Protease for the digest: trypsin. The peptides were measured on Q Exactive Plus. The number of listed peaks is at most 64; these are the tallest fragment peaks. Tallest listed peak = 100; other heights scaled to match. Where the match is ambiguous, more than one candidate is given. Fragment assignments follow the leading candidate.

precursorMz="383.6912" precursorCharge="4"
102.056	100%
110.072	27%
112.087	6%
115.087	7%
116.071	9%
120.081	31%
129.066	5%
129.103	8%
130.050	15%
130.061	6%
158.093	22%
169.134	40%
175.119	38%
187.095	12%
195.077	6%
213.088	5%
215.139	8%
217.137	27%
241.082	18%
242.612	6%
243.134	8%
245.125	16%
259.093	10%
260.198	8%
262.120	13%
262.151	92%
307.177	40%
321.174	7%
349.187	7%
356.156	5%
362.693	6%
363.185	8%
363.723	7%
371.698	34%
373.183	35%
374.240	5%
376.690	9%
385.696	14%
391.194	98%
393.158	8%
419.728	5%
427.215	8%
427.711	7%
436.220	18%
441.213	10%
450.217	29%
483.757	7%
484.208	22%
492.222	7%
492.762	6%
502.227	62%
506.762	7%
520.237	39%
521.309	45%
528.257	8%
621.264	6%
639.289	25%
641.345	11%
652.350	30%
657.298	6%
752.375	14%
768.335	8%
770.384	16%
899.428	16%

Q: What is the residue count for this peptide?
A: Peptide length = 12 residues.

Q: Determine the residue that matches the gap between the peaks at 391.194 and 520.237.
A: The separation is 129.043, consistent with glutamate (E) at residue mass 129.043.

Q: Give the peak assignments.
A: imm E = 102.06, y3 = 391.19, y2 = 262.15, y4-H2O = 502.23, y4 = 520.24, y1 = 175.12, y3-H2O = 373.18, imm F = 120.08, b7^2 = 450.22, imm H = 110.07, y1-NH3 = 158.09, int EE-H2O = 241.08, b7 = 899.43, b6 = 770.38, y2-NH3 = 245.13, b6^2 = 385.70, b6-H2O = 752.38, y3-H2O^2 = 187.10, b5 = 641.35, b7-H2O^2 = 441.21, int EE = 259.09, b6-H2O^2 = 376.69, int LE-CO = 215.14, int LE = 243.13, b4 = 528.26, b5^2 = 321.17, b8^2 = 506.76, imm R-NH3 = 112.09

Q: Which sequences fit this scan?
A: HKDFLEELEESR, probability 0.99

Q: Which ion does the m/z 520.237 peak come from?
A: The m/z 520.237 peak is y4, meaning the last 4 residues (EESR), charge 1+.